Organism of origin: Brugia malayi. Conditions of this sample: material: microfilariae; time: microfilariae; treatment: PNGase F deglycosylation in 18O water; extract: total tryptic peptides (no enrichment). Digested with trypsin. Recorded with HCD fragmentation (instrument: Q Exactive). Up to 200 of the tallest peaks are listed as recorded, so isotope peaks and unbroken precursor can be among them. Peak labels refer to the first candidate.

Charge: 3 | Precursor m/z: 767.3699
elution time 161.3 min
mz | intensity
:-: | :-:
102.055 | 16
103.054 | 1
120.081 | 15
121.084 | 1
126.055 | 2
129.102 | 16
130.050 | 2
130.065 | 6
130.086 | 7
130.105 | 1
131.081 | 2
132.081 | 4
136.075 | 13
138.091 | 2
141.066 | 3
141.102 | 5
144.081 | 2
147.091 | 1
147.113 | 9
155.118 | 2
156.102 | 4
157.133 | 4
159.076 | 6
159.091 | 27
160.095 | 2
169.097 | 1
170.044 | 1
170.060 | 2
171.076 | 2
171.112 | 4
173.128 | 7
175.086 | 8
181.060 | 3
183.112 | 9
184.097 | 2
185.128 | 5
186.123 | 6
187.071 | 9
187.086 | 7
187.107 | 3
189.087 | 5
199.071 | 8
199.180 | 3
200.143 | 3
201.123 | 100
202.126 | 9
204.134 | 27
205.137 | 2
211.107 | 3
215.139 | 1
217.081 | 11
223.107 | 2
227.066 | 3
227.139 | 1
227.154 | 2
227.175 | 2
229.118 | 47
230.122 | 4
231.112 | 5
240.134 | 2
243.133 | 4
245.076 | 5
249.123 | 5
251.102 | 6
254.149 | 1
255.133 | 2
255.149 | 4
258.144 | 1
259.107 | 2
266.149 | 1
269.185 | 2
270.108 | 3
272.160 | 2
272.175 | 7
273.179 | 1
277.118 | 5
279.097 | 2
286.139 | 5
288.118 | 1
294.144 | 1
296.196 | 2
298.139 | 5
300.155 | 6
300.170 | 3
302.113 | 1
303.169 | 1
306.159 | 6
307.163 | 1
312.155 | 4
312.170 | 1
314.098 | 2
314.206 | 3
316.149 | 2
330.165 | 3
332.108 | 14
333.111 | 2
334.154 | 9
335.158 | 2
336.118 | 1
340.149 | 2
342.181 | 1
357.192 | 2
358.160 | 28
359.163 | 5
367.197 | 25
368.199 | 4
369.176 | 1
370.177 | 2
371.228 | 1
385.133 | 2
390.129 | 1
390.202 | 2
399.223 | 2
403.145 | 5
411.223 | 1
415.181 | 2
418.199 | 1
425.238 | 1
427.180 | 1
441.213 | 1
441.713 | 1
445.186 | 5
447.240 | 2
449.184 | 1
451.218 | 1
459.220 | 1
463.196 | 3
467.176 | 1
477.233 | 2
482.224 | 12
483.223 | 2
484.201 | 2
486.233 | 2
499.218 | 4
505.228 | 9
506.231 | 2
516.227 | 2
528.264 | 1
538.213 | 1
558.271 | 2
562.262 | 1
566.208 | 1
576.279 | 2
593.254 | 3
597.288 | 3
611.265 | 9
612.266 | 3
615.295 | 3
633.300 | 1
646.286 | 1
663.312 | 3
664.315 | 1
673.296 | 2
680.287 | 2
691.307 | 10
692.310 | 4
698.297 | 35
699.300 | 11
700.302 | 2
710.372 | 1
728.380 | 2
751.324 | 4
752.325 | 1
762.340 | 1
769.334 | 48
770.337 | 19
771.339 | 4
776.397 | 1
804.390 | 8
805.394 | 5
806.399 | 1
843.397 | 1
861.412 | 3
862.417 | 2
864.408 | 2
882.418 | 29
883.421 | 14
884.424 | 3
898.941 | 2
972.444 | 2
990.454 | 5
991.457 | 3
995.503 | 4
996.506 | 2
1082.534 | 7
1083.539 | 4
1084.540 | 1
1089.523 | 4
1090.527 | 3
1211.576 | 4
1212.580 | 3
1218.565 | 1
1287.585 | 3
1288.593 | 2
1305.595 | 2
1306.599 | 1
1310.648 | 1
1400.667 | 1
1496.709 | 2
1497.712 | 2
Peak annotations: 201.123: a2 | 769.334: y7 | 229.118: b2 | 698.297: y6 | 882.418: y8 | 358.160: b3 | 159.091: imm. W | 204.134: y2 | 367.197: y3 | 770.337: y7 isotope | 129.102: y1-H2O | 102.055: imm. E | 120.081: imm. F | 332.108: internal SED | 883.421: y8 isotope | 136.075: imm. Y | 482.224: y4 | 217.081: internal ES | 699.300: y6 isotope | 691.307: b5 | 202.126: a2 isotope | 187.071: internal GE | 611.265: y5 | 334.154: internal FW | 505.228: b4 | 147.113: y1 | 199.071: internal ES-H2O | 804.390: b6 | 130.086: y1-NH3 | 1082.534: y10 | 272.175: internal WL-CO | 186.123: y2-H2O | 251.102: internal DY-CO | 306.159: internal FW-CO | 300.155: internal LGE | 159.076: internal AS | 277.118: internal EF | 245.076: internal ED | 990.454: b8 | 249.123: internal EF-CO | 189.087: internal ES-CO | 805.394: b6 isotope | 403.145: internal ASED | 359.163: b3 isotope | 445.186: internal EFW-H2O | 298.139: internal VES-H2O | 286.139: internal GEV | 185.128: internal LA | 243.133: internal LE | 171.112: internal LG | 157.133: internal LA-CO | 230.122: b2 isotope | 368.199: y3 isotope | 692.310: b5 isotope | 1083.539: y10 isotope | 1211.576: y11 | 995.503: y9 | 771.339: y7 2nd isotope | 1089.523: b9 | 751.324: y7-H2O | 300.170: internal WL | 463.196: internal EFW | 330.165: a3 | 861.412: b7 | 270.108: internal ASE-H2O | 227.066: internal ED-H2O | 141.066: internal AS-H2O | 211.107: b2-H2O | 991.457: b8 isotope | 597.288: y11-H2O++ | 187.107: y2-NH3 | 199.180: internal LL-CO | 1287.585: b11-H2O | 1212.580: y11 isotope | 663.312: a5 | 884.424: y8 2nd isotope | 612.266: y5 isotope | 593.254: y5-H2O | 1090.527: b9 isotope | 314.206: internal SLL | 160.095: imm. W isotope | 205.137: y2 isotope | 279.097: internal DY | 996.506: y9 isotope | 340.149: b3-H2O | 483.223: y4 isotope | 259.107: internal EF-H2O | 506.231: b4 isotope | 314.098: internal SED-H2O | 227.175: internal LL | 700.302: y6 2nd isotope | 316.149: internal VES | 576.279: internal LEFW | 477.233: a4 | 399.223: internal LGEV | 1305.595: b11 | 680.287: y6-H2O | 131.081: internal AS-CO | 335.158: internal FW isotope | 1288.593: b11-H2O isotope | 864.408: y8-H2O | 296.196: internal SLL-H2O | 415.181: internal GEVE | 390.202: internal LEF | 1496.709: y14 | 673.296: b5-H2O | 333.111: internal SED isotope | 972.444: b8-H2O | 1497.712: y14 isotope | 862.417: b7 isotope | 447.240: internal FWL | 486.233: internal WLGE | 272.160: internal LAS | 357.192: internal WLG | 1310.648: y12 | 254.149: internal LAS-H2O | 806.399: b6 2nd isotope | 752.325: y7-H2O isotope | 307.163: internal FW-CO isotope | 1218.565: b10 | 121.084: imm. F isotope | 776.397: a6 | 843.397: b7-H2O | 288.118: internal ASE | 1084.540: y10 2nd isotope | 1400.667: b12-H2O | 273.179: internal WL-CO isotope | 1306.599: b11 isotope | 215.139: internal LE-CO | 336.118: internal DYG | 664.315: a5 isotope
Suggested sequence: DLEFWLGEVESLLASEDYGK (99%)
Calculated monoisotopic mass: 2299.0896 Da
Error: -0.8 ppm
Matched intensity: 85%
Cleavages seen: 18 of 19
Measured neutral mass: 2299.088 Da